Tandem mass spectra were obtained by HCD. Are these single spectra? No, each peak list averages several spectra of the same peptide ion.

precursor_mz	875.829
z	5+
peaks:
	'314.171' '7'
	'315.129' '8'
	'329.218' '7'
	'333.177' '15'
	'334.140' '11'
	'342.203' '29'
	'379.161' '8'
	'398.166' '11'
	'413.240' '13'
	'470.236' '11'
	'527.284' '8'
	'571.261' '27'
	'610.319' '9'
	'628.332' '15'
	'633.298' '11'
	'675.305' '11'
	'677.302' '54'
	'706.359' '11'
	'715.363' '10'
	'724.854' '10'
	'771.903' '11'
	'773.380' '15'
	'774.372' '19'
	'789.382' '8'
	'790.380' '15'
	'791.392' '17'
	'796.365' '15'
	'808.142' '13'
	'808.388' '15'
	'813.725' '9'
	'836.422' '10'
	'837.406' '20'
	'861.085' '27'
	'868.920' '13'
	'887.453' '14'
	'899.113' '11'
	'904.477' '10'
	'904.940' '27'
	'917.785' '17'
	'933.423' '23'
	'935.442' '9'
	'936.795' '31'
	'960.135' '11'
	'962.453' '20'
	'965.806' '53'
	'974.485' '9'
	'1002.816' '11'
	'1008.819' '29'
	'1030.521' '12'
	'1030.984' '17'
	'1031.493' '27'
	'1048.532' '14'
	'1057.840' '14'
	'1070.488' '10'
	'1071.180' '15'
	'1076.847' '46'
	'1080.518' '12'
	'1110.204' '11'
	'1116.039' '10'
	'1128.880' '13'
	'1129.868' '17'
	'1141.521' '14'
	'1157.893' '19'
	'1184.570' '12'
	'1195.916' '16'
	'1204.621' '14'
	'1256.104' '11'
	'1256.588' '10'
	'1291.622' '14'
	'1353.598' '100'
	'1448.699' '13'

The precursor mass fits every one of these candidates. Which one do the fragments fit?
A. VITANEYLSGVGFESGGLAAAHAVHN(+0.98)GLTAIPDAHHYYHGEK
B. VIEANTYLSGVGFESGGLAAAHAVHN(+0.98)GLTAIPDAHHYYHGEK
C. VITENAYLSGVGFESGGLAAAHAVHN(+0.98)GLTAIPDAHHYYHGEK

(B)
Matched b and y fragment ions: 33 for A, 35 for B and 33 for C.

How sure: confident, 99%
Interpreted peaks: 314.17 int IEA | 315.13 int EAN | 333.18 y(3) | 334.14 int GFE | 342.20 b(3) | 379.16 int NTY | 413.24 b(4) | 470.24 y(4) | 527.28 b(5) | 571.26 y(9)++ | 610.32 b(6)-H2O | 628.33 b(6) | 633.30 y(5) | 677.30 y(11)++ | 773.38 b(7)-H2O | 774.37 b(7)-NH3 | 791.39 b(7) | 796.37 y(6) | 813.73 y(22)+++ | 837.41 y(23)+++ | 861.09 y(24)+++ | 887.45 b(8)-NH3 | 904.48 b(8) | 904.94 y(16)++ | 917.79 y(26)+++ | 933.42 y(7) | 936.80 y(27)+++ | 962.45 y(17)++ | 965.81 y(28)+++ | 974.49 b(9)-NH3 | 1008.82 y(29)+++ | 1030.52 b(10)-H2O | 1030.98 y(18)++ | 1031.49 y(18)++ iso1 | 1048.53 b(10) | 1057.84 y(30)+++ | 1070.49 y(8) | 1076.85 y(31)+++ | 1080.52 y(19)++ | 1116.04 y(20)++ | 1128.88 y(33)+++ | 1141.52 y(9) | 1157.89 y(34)+++ | 1184.57 y(21)++ | 1204.62 b(12) | 1353.60 y(11)